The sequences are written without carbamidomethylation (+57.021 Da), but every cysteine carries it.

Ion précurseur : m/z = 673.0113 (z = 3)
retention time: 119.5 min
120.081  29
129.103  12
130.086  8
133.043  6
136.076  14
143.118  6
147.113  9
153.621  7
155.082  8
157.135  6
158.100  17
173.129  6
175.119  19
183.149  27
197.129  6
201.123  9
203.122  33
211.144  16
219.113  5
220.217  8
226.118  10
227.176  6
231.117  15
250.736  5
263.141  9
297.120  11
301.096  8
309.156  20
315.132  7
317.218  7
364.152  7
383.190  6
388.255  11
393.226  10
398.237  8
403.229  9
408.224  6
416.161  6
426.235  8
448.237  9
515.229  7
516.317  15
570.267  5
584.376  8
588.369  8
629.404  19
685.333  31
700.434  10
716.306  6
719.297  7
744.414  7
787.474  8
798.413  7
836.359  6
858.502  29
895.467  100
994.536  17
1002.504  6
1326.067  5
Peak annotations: y(1) +R 175.119; y(3) +AF 393.226; y(5) +YE 685.333; y(6) +I 798.413; y(7) +P 895.467; y(7)^2 448.237; y(8) +V 994.536; b(2) +MV 231.117; a(2) 203.122; internal-PGA 226.118; internal-YEA 364.152; internal-PGATV 426.235; F immonium 120.081; Y immonium 136.076
ID: MVFGYPGATVVPIYEAFR
Probability correct: 90%
Modified residues: none; Molecular formula: C97H141N21O24S; Monoisotopic mass: 2016.0179 Da; Precursor error: -2.9 ppm; Intensity explained: 42%; Backbone bonds with an ion: 7 of 17; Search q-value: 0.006
Looks chimeric with: KGLATLCIGGGMGTALIVER [z=3] - y(3) 403.229; y(4) 516.317; b(6) 584.376; y(6) 700.434; y(8) 858.502

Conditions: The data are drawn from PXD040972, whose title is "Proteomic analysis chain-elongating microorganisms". Cell pellets lysed by bead beating in TEAB/NaDOC/B-PER, TCA precipitation, reduction, alkylation, trypsin digestion, HLB SPE; nanoLC C18 (EASY-nLC 1200) with Q Exactive Plus Orbitrap, DDA top 10, label-free quantification. Recorded for this sample: organism: Clostridium kluyveri-dominated enrichment culture; material: cell pellet; medium: mineral medium. Enzyme used for proteolysis: trypsin. How were the ions fragmented? By HCD.